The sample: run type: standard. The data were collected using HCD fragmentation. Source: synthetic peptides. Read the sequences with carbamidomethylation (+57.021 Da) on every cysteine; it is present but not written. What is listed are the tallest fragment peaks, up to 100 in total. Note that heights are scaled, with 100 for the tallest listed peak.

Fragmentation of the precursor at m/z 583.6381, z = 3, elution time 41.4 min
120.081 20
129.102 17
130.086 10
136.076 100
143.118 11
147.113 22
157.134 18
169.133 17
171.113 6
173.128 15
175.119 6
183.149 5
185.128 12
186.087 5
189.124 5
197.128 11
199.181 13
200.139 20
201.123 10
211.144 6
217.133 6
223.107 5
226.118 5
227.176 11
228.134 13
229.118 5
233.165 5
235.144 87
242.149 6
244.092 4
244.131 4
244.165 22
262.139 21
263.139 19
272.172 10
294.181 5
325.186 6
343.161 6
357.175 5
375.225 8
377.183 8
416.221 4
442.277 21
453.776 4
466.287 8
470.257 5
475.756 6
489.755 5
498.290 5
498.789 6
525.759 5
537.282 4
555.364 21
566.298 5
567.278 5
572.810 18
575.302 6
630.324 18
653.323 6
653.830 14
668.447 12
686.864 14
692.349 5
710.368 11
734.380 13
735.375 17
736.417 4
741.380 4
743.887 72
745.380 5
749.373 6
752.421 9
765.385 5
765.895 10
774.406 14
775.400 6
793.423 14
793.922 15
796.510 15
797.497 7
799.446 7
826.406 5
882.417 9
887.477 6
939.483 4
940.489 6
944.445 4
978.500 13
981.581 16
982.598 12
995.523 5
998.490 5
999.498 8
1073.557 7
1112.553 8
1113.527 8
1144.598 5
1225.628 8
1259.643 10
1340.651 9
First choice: YVNLDAWNRELLDK [0.99]
Formula: C79H121N21O24
Monoisotopic mass: 1747.8893 Da
Error: +1.8 ppm
Matched intensity: 43%
Bonds covered: 10 of 13
Order not shown by the fragments: N8-L11
Annotated peaks: y1 (147.113); y2 (262.139); y3 (375.225); y7 (887.477); y8 (1073.557); y8²⁺ (537.282); y9 (1144.598); y9²⁺ (572.810); y10 (1259.643); y10²⁺ (630.324); y11²⁺ (686.864); y12²⁺ (743.887); y13²⁺ (793.423); b2 (263.139); b3 (377.183); y1-H2O (129.102); y1-NH3 (130.086); y2-H2O (244.131); b12-H2O²⁺ (735.375); a2 (235.144); int NLD (343.161); imm. Y (136.076); y13²⁺ iso1 (793.922)